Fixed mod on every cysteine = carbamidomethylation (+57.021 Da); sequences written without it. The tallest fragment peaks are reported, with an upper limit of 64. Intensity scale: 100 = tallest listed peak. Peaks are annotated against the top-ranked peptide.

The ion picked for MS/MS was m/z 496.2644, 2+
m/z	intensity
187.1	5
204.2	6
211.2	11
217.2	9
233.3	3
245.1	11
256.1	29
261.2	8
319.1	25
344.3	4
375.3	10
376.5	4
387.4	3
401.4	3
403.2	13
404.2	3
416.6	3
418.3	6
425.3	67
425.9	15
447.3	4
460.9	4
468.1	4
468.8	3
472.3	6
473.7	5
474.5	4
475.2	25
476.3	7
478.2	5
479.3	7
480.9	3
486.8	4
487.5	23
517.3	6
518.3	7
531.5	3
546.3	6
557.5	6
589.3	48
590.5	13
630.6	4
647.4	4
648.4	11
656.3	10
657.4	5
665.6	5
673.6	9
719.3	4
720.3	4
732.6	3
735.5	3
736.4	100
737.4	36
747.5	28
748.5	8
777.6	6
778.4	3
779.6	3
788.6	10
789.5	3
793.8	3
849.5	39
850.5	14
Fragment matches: 204.2 [y2], 319.1 [y3], 418.3 [y4], 475.2 [y5], 589.3 [y6], 736.4 [y7], 849.5 [y8], 425.3 [y8++], 256.1 [b3], 403.2 [b4], 517.3 [b5], 719.3 [y7-NH3], 656.3 [b7-NH3], 375.3 [a4], 546.3 [a6], 487.5 [prec-H2O++], 404.2 [b4 isotope], 476.3 [y5 isotope], 590.5 [y6 isotope], 657.4 [b7-NH3 isotope], 737.4 [y7 isotope], 850.5 [y8 isotope]
Peptide: AAIFNGVN(+0.98)GK
Estimated confidence: confident
Runners-up: none
Formula: C44H70N12O14
Intensity explained: 67%
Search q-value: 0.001
Protein match: Porin (MXAN_5855, Q1D031)
Organism: Myxococcus xanthus
Observed mass: 990.514 Da
Order taken from the database: G9-K10

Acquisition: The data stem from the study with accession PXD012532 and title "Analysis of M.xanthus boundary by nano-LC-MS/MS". Species sampled: Myxococcus xanthus DK 1622. Colony cells at interaction zone scraped from CTT agar, sonicated in PBS, reduced/alkylated, filter desalted, trypsin in-solution digest, ZipTip C18; nano-LC C18 (Reprosil) 120 min gradient, LTQ Orbitrap Velos Pro, DDA top10 CID. Digestion: trypsin. Tandem mass spectra were obtained on LTQ Orbitrap Velos by means of CID fragmentation. Fragment m/z values are accurate only to about 0.5.